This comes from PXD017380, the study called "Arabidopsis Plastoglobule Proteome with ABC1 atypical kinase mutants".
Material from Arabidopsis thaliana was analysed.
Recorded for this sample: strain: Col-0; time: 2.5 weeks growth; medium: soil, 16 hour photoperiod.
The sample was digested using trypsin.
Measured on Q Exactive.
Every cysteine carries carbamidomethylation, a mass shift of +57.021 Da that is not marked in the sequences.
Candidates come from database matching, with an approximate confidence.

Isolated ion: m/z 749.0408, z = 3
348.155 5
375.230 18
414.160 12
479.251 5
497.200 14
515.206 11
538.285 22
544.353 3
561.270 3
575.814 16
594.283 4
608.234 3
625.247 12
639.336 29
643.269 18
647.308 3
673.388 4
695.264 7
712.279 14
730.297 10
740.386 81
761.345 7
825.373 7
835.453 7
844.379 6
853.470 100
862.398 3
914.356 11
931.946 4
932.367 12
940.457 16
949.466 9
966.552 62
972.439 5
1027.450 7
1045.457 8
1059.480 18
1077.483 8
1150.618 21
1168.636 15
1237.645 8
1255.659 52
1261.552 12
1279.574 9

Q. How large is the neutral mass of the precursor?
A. 2244.101 Da [(m/z − 1.00728) × 3].

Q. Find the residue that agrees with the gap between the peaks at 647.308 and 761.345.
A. The gap comes to 114.037. The residue that fits is asparagine (N), residue mass 114.043.

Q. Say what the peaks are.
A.
mz,ion
375.23,y3
414.16,int. PSDN
479.25,int. LTTY
538.29,y4
575.81,y9-H2O++
639.34,y5
643.27,int. PSDNTQ
647.31,b6
740.39,y6
761.35,b7
835.45,y7-H2O
844.38,b8-H2O
853.47,y7
862.40,b8
940.46,y16-H2O++
949.47,y16++
966.55,y8
972.44,b9-H2O
1059.48,b10-H2O
1077.48,b10
1150.62,y9-H2O
1168.64,y9
1237.65,y10-H2O
1255.66,y10
1261.55,b11-H2O
1279.57,b11

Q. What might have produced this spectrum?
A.
1. FSLPSDNTQSW(ox)LLTTYLDK	probable

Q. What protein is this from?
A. Probable plastid-lipid-associated protein 1, chloroplastic (PAP1, O81439), residues 275 to 293; the same sequence is also encoded elsewhere (other genes: 2).

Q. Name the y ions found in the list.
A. y3, y4, y5, y6, y7, y8, y9, y10 and y16.

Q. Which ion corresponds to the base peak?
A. m/z 853.470 is labelled y7, which refers to the last 7 residues (LTTYLDK), charge 1+.

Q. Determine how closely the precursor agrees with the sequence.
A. theoretical_mz=749.0390; error=+2.5 ppm.